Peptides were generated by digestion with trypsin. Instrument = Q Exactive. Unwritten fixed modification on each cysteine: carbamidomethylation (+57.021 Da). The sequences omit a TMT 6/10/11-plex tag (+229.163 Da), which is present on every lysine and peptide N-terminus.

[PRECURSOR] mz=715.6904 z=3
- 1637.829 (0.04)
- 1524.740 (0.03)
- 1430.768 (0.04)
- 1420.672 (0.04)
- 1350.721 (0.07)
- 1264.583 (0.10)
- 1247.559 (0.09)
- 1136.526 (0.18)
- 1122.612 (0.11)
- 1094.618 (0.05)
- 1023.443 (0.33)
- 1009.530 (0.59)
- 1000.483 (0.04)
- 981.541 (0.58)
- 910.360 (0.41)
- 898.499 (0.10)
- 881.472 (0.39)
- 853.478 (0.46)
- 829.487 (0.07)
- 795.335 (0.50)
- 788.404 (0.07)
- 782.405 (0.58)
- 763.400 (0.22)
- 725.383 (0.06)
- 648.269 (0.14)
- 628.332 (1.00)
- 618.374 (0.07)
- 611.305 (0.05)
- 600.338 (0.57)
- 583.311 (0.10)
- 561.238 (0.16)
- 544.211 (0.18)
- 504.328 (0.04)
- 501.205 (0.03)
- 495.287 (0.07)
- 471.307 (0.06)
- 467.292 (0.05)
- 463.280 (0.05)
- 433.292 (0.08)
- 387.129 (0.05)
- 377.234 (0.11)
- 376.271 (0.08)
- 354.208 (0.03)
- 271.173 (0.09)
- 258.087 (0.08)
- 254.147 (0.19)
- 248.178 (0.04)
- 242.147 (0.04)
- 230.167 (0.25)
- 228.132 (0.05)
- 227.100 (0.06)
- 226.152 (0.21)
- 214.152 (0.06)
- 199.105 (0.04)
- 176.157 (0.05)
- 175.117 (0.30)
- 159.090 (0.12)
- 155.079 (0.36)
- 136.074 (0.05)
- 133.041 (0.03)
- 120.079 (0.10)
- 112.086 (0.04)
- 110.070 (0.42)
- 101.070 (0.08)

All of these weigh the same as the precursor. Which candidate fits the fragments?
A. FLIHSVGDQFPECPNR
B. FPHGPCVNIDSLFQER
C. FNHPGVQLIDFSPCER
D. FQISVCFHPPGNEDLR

C = FNHPGVQLIDFSPCER.

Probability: 0.99
Marked peaks: 175.117 -> y1; 561.238 -> y4; 648.269 -> y5; 795.335 -> y6; 910.360 -> y7; 1023.443 -> y8; 1136.526 -> y9; 1264.583 -> y10; 1420.672 -> y12; 377.234 -> b1; 628.332 -> b3; 725.383 -> b4; 782.405 -> b5; 881.472 -> b6; 1009.530 -> b7; 1122.612 -> b8; 1350.721 -> b10; 544.211 -> y4-17; 1247.559 -> y10-17; 611.305 -> b3-17; 463.280 -> a2; 600.338 -> a3; 853.478 -> a6; 981.541 -> a7; 1094.618 -> a8; 155.079 -> internal PG; 214.152 -> internal QL-28; 228.132 -> internal VQ; 242.147 -> internal QL; 254.147 -> internal PGV; 258.087 -> internal PC; 387.129 -> internal PCE; 495.287 -> internal PGVQL; 101.070 -> imm(Q); 110.070 -> imm(H); 112.086 -> imm(R-17); 120.079 -> imm(F); 133.041 -> imm(C(cam)); 230.167 -> cleaved tag